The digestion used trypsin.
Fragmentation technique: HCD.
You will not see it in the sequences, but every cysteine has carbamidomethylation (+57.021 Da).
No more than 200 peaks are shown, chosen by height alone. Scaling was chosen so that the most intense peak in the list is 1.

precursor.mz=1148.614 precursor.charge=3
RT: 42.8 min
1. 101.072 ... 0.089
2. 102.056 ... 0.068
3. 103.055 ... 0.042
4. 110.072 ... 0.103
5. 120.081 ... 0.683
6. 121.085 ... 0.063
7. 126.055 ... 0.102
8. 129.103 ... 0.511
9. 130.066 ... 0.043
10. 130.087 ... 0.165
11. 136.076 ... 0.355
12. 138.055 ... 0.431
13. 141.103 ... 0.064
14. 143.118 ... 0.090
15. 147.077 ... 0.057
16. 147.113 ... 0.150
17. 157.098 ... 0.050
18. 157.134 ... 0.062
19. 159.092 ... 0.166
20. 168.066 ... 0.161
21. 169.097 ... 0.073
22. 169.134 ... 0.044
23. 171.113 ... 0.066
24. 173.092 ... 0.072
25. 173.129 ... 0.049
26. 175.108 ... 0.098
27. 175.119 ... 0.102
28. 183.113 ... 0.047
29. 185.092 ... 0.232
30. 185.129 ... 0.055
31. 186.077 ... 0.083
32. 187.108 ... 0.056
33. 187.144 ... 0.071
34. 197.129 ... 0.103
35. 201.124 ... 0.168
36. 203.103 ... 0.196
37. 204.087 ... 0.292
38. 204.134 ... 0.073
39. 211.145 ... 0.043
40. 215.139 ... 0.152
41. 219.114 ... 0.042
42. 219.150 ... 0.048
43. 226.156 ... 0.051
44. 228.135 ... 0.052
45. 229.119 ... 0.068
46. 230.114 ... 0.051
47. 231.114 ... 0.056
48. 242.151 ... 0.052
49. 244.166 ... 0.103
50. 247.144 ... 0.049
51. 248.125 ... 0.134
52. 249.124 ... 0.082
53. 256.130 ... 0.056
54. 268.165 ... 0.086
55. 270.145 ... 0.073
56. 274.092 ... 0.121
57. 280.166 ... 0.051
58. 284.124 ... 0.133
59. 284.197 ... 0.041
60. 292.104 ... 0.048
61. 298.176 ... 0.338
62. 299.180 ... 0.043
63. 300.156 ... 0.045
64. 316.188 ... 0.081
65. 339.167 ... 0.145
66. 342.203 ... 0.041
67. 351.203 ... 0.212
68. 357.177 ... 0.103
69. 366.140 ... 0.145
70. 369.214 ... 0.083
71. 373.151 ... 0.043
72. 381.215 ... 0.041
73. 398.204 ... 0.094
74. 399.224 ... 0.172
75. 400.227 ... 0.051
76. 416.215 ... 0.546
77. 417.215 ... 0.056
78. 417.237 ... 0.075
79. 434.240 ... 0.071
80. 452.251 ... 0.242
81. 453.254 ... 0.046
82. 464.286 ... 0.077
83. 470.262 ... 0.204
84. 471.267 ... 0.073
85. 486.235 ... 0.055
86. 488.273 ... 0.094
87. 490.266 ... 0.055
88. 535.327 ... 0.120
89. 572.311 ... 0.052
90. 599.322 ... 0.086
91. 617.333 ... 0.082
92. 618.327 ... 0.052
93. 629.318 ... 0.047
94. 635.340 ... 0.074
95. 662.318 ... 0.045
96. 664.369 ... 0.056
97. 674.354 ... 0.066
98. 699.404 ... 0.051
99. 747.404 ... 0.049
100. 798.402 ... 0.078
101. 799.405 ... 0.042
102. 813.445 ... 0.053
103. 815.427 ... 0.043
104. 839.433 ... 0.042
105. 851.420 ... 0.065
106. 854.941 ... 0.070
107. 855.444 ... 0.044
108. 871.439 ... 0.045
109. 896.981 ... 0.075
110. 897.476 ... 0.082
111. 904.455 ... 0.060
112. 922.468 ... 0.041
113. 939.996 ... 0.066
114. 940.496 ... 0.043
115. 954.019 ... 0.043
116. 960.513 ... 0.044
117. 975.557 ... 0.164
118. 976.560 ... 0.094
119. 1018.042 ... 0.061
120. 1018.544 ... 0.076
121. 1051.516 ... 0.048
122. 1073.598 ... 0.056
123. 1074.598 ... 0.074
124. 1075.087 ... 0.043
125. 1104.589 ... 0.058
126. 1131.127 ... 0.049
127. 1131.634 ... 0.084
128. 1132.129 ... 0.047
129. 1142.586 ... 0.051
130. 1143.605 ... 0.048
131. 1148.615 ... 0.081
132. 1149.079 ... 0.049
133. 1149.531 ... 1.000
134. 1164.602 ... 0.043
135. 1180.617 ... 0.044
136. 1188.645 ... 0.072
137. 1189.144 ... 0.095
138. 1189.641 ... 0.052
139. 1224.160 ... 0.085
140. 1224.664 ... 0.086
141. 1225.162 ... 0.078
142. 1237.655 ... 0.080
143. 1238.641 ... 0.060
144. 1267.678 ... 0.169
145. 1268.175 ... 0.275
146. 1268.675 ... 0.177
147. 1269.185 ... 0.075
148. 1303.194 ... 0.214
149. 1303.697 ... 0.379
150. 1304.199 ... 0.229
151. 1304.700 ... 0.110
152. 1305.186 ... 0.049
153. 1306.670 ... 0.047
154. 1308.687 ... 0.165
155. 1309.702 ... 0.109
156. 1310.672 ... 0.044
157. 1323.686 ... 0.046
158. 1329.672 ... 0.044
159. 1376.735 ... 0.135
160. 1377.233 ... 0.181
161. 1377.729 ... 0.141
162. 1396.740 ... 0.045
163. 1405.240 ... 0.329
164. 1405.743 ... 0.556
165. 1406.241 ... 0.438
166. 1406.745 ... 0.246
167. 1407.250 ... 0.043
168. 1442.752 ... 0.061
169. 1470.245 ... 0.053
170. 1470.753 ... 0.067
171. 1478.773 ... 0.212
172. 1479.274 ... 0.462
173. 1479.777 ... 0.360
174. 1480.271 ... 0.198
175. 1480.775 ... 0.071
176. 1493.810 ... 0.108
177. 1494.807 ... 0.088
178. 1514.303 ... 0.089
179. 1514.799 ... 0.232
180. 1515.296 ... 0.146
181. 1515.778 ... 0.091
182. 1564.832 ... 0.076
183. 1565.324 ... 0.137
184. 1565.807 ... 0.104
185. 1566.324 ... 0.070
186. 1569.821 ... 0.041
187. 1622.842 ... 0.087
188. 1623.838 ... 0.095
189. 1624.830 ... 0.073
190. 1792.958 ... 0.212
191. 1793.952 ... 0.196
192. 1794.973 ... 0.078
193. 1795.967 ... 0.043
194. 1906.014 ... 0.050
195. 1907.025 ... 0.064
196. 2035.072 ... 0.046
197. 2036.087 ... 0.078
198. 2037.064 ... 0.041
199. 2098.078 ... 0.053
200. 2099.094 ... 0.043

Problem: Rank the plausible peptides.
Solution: TTLTAFGFASADLIEIGLEGKGFEPTLEALFGK
Confidence: 0.90

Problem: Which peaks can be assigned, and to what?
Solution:
120.081: immonium F
1405.743: y27^2+ 13C
129.103: y1-18
1479.274: y28^2+ 13C
1406.241: y27^2+ 13C2
1303.697: y25^2+ 13C
1479.777: y28^2+ 13C2
298.176: b3-18
1405.240: y27^2+
1268.175: y24^2+ 13C
1406.745: y27^2+ 13C3
185.092: b2-18
1514.799: y29^2+ 13C
1304.199: y25^2+ 13C2
1303.194: y25^2+
1792.958: y17
1478.773: y28^2+
351.203: y3
470.262: b5-18
1480.271: y28^2+ 13C3
203.103: b2
1793.952: y17 13C
1377.233: y26^2+ 13C
1268.675: y24^2+ 13C2
399.224: b4-18
1267.678: y24^2+
201.124: int DL-28
130.087: y1-17
1308.687: y12
975.557: y9
215.139: int TL
147.113: y1
1515.296: y29^2+ 13C2
1377.729: y26^2+ 13C2
1565.324: y30^2+ 13C
1376.735: y26^2+
535.327: y5
1304.700: y25^2+ 13C3
1493.810: y14
197.129: int TL-18
357.177: int GLEG
175.108: a2
1189.144: y22^2+ 13C
1623.838: y15 13C
976.560: y9 13C
488.273: b5
143.118: int IG-28
1514.303: y29^2+
1494.807: y14 13C
1622.842: y15
268.165: y5^2+
1224.664: y23^2+ 13C
1224.160: y23^2+
1131.634: y21^2+ 13C
897.476: y17^2+ 13C
617.333: b6-18
316.188: b3
1148.615: precursor^3+
1225.162: y23^2+ 13C2
2036.087: y19 13C
464.286: y4
1018.544: y19^2+ 13C
1564.832: y30^2+
1269.185: y24^2+ 13C3
896.981: y17^2+
417.237: b4
1074.598: y20^2+
635.340: b6
1624.830: y15 13C2
471.267: b5-18 13C
204.134: y2
1188.645: y22^2+
173.092: int TA
187.144: int TL-28
229.119: int DL
102.056: immonium E
1470.753: y28-17^2+ 13C
171.113: int IG
674.354: b7-18
1907.025: y18 13C
121.085: immonium F 13C
157.134: int AL-28
1018.042: y19^2+
1104.589: y10
664.369: y6
187.108: y2-17
185.129: int AL
1470.245: y28-17^2+
1189.641: y22^2+ 13C2
230.114: int ASA
400.227: b4-18 13C
1906.014: y18
1131.127: y21^2+
747.404: y14^2+
1132.129: y21^2+ 13C2
2035.072: y19
300.156: int ADL
1396.740: y27-17^2+
299.180: b3-18 13C
219.114: int AF
839.433: b8
342.203: int DLI
284.197: int IGL

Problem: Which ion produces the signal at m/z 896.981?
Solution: The ion observed at m/z 896.981 is y17^2+. It represents the last 17 residues (GLEGKGFEPTLEALFGK), charge 2+.